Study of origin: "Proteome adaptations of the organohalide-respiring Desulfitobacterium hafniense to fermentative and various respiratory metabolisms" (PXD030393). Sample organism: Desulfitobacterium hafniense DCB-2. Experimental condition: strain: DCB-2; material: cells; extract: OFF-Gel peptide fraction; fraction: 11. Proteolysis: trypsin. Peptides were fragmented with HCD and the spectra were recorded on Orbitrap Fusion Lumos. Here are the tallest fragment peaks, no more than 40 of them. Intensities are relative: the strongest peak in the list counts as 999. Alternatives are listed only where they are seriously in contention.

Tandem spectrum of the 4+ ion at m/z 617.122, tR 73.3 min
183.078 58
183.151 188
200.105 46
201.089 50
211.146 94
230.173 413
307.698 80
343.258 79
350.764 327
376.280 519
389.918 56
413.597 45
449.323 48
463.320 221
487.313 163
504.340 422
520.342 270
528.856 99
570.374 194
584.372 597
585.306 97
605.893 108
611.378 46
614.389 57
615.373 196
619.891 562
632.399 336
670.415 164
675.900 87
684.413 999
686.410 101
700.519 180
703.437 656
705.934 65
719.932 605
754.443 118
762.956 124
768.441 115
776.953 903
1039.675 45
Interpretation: [TMT6plex]-LK[TMT6plex]PQNQAEANPLAQQK[TMT6plex]
Reliability: very high, 99%
Molecular formula: C100[13C]12H188N27[15N]3O31; Theoretical neutral mass: 2464.4370 Da; Bond coverage: 13 of 15; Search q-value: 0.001; Neutral mass: 2464.459 Da; Residues the ladder does not order: P3-Q4, P11-L12
Annotation: 376.280 y1; 504.340 y2; 632.399 y3; 703.437 y4; 343.258 b1; 700.519 b2; 350.764 b2²⁺; 463.320 b4²⁺; 1039.675 b5; 520.342 b5²⁺; 584.372 b6²⁺; 619.891 b7²⁺; 684.413 b8²⁺; 719.932 b9²⁺; 776.953 b10²⁺; 487.313 y2-NH3; 614.389 y3-H2O; 615.373 y3-NH3; 686.410 y4-NH3; 611.378 b7-NH3²⁺; 675.900 b8-NH3²⁺; 768.441 b10-NH3²⁺; 183.078 int AE-H2O; 183.151 int PL-CO; 200.105 int QA; 201.089 int AE; 211.146 int PL; 230.173 intact tag